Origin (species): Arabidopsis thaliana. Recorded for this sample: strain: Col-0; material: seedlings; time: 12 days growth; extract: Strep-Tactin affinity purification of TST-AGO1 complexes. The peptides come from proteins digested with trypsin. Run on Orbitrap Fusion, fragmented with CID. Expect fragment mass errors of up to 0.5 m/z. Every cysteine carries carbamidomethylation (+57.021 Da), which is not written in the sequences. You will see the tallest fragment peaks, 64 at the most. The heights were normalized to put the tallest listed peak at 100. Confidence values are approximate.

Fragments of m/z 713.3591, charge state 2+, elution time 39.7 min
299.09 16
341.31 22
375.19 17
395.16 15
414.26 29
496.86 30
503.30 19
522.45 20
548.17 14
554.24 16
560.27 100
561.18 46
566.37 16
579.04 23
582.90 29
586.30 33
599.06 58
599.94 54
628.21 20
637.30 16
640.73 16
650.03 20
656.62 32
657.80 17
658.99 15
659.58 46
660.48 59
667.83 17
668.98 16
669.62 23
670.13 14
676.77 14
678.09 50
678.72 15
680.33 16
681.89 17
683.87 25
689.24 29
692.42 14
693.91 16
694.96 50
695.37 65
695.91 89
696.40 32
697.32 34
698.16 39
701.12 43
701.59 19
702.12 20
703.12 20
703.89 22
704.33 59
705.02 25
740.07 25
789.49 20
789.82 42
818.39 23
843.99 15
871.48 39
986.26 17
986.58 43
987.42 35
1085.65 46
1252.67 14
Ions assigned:
ion	m/z
y_4	522.45
y_5	637.30
y_7	871.48
y_8	986.58
y_9	1085.65
y_10(2+)	579.04
b_4	341.31
b_8	789.49
prec-18(2+)	704.33
Best hit: IGVAVDFSDCSKK
P(correct): 0.99
Molecular formula: C61H100N16O21S | Theoretical neutral mass: 1424.6970 Da | Error: +4.7 ppm | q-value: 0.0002 | Protein: (thale cress) hypothetical protein (At3g17020, A0A384KJY5) | Position in protein: 9-21 | Taxon: Arabidopsis thaliana | Observed mass: 1424.704 Da | Residues whose order the peaks leave open: I1-V3, F7-S8, C10-K13